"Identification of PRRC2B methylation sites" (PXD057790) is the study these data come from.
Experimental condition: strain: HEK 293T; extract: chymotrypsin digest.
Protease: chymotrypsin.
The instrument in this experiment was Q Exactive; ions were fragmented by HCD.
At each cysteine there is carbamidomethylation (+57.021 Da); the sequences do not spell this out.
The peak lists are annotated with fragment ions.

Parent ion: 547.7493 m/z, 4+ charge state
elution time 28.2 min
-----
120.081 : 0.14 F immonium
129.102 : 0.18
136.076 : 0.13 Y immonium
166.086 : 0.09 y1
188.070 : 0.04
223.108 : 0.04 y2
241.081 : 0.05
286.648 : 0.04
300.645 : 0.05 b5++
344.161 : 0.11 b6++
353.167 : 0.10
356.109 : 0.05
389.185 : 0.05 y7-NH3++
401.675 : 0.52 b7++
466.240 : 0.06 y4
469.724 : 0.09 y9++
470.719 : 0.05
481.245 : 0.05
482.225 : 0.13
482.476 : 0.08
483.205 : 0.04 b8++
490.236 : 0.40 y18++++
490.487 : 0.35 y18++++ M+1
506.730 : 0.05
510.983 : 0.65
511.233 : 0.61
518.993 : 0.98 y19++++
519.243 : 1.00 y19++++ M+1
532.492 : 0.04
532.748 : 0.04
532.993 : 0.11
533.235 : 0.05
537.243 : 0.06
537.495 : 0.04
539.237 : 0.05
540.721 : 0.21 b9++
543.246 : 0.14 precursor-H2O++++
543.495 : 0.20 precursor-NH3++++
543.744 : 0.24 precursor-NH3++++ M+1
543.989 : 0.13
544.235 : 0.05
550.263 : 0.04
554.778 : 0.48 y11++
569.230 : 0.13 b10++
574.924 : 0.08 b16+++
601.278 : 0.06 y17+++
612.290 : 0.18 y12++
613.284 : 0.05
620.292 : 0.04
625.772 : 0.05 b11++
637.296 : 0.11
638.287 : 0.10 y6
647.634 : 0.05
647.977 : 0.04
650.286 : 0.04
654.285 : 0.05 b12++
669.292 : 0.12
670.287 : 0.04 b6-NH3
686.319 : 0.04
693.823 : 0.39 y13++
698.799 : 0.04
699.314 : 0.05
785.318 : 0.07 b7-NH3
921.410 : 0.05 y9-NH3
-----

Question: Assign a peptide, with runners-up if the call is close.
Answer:
1) DDRGRSDYDGIGSRGDRSGF	0.99